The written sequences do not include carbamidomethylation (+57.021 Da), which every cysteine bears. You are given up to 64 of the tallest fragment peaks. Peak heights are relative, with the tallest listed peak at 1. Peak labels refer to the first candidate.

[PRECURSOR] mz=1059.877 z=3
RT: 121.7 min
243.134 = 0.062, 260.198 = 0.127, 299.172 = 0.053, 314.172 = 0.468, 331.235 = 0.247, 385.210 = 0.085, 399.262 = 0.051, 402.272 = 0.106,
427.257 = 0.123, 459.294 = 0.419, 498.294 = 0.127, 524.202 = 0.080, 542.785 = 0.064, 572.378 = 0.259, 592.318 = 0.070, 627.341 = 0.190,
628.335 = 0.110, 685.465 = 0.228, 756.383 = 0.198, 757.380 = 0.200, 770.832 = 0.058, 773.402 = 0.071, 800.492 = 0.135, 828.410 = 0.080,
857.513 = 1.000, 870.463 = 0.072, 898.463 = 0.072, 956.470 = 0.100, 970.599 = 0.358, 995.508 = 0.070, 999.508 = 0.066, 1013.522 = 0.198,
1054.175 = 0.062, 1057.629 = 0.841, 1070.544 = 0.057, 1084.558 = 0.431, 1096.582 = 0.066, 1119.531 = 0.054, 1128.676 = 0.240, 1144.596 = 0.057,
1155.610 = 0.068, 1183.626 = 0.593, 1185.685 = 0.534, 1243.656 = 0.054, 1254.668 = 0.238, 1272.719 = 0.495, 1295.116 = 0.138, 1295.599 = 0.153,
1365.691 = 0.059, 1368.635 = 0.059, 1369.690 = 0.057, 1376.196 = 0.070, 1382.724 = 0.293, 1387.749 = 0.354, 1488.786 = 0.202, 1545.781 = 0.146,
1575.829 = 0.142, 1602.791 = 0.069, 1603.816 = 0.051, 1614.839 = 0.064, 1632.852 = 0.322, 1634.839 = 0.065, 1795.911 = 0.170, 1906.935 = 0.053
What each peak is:
243.134 → int(LE)
260.198 → y2
299.172 → int(VAQ)
314.172 → b3
331.235 → y3
399.262 → a4
402.272 → y4
427.257 → b4
459.294 → y5
498.294 → b5
542.785 → b10^2+
572.378 → y6
592.318 → b11^2+
627.341 → b6
685.465 → y7
756.383 → b7
773.402 → b14^2+
800.492 → y8
857.513 → y9
898.463 → y19^2+
970.599 → y10
995.508 → b9-H2O
1013.522 → b9
1057.629 → y11
1084.558 → b10
1128.676 → y12
1183.626 → b11
1185.685 → y13
1254.668 → b12
1272.719 → y14
1295.116 → b26-NH3^2+
1365.691 → b13-NH3
1376.196 → y28^2+
1382.724 → b13
1387.749 → y15
1488.786 → y16
1545.781 → b14
1575.829 → y17
1614.839 → y18-H2O
1632.852 → y18
1795.911 → y19
1906.935 → y20-NH3
Top candidate: ALEIAEEKEAVAQYGSTDSGASLGDILGAALK (prob. 99%)
Modifications: none; Formula: C137H225N35O51; Monoisotopic mass: 3176.6089 Da; Matched intensity: 85%; Measured neutral mass: 3176.609 Da; Residues the ladder does not order: A1-E3, K8-E9, L31-K32

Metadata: Digestion: trypsin. Data were collected on Q Exactive.